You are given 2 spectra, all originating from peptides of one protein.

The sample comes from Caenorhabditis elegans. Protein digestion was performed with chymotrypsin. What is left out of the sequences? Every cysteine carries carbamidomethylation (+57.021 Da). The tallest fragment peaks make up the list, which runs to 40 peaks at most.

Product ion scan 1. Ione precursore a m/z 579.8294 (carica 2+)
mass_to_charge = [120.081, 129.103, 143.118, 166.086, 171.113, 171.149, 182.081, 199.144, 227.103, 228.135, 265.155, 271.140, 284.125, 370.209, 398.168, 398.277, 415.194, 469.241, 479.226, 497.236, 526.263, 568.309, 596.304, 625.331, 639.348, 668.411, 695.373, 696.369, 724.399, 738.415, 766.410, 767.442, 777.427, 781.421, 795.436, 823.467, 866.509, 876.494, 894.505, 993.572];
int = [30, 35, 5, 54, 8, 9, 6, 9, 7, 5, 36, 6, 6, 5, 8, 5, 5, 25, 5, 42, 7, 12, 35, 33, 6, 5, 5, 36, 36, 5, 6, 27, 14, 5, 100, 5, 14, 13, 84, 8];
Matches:
  GLKPEGGGVVVF (prob. 99%)
Peak assignments: 120.08 is imm. F | 143.12 is a2 | 166.09 is y1 | 171.11 is b2 | 171.15 is int(VV-CO) | 199.14 is int(VV) | 227.10 is int(PE) | 265.16 is y2 | 271.14 is int(GGGV) | 284.13 is int(PEG) | 398.17 is int(PEGGG) | 497.24 is int(PEGGGV) | 639.35 is b7 | 696.37 is b8 | 767.44 is a9 | 777.43 is b9-H2O | 795.44 is b9 | 866.51 is a10 | 876.49 is b10-H2O | 894.51 is b10 | 993.57 is b11

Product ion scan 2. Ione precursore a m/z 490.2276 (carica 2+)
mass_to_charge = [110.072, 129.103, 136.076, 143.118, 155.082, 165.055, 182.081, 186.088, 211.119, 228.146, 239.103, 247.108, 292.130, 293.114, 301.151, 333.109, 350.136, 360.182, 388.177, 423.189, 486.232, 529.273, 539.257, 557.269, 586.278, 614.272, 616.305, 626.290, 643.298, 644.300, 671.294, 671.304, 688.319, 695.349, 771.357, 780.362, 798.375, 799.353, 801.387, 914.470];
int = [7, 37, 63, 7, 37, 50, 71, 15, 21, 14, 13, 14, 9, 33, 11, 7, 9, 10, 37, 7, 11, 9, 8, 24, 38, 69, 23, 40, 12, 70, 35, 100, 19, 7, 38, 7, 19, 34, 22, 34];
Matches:
  KGDAGGASPGY (prob. 99%)
Peak assignments: 136.08 is imm. Y | 182.08 is y1 | 186.09 is int(AGG) | 239.10 is y2 | 301.15 is b3 | 423.19 is y4 | 486.23 is b6 | 529.27 is a7 | 539.26 is b7-H2O | 557.27 is b7 | 616.31 is a8 | 626.29 is b8-H2O | 644.30 is b8 | 780.36 is b10-H2O | 798.38 is b10

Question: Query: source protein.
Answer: Probable RNA 3'-terminal phosphate cyclase-like protein (ZK1127.5, Q23400).

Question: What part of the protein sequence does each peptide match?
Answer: GLKPEGGGVVVF (156-167), KGDAGGASPGY (229-239).

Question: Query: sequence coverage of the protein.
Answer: 6% of the sequence (23 out of 379 residues).